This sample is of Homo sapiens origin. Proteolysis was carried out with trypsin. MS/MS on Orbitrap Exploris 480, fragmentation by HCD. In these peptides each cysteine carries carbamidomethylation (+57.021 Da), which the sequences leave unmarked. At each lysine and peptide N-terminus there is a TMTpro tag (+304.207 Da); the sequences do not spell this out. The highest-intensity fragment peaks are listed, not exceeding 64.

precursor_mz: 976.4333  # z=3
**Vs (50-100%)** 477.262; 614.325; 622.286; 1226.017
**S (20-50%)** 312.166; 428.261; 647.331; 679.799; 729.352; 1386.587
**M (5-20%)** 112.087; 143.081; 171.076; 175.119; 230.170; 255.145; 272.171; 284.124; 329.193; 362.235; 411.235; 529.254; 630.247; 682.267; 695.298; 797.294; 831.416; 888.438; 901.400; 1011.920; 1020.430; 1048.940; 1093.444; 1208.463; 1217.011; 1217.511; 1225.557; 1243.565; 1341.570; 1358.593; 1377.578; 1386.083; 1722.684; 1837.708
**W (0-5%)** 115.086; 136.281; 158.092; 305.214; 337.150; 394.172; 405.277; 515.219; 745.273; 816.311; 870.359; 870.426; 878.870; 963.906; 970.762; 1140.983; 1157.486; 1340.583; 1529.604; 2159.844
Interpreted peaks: 112.09 (R-NH3 immonium), 143.08 (internal P(ox)G-CO), 158.09 (y1-NH3), 171.08 (internal P(ox)G), 175.12 (y1), 255.15 (y2-NH3), 272.17 (y2), 284.12 (internal GP(ox)P(ox)), 305.21 (cleaved tag), 312.17 (y3-NH3), 329.19 (y3), 362.24 (b1), 411.24 (y4-NH3), 428.26 (y4), 477.26 (b2), 529.25 (y10^2), 614.33 (y6), 622.29 (y12^2), 647.33 (b4), 679.80 (y13^2), 729.35 (y7), 831.42 (b6), 870.36 (y17-NH3^2), 870.43 (b7-H2O), 878.87 (y17^2), 888.44 (b7), 901.40 (y9), 963.91 (y19^2), 970.76 (precursor-NH3^3), 1011.92 (y20-NH3^2), 1020.43 (y20^2), 1048.94 (y21^2), 1140.98 (y23^2), 1157.49 (b21^2), 1217.01 (y25-H2O^2), 1217.51 (y25-NH3^2), 1225.56 (y12-H2O), 1226.02 (y25^2), 1243.57 (y12), 1340.58 (y13-H2O), 1341.57 (y13-NH3), 1358.59 (y13)
Putative IDs:
* GDP(ox)GPSGP(ox)P(ox)GP(ox)P(ox)GDDGERGDDGEVGPR, medium
Neutral mass: 2926.278 Da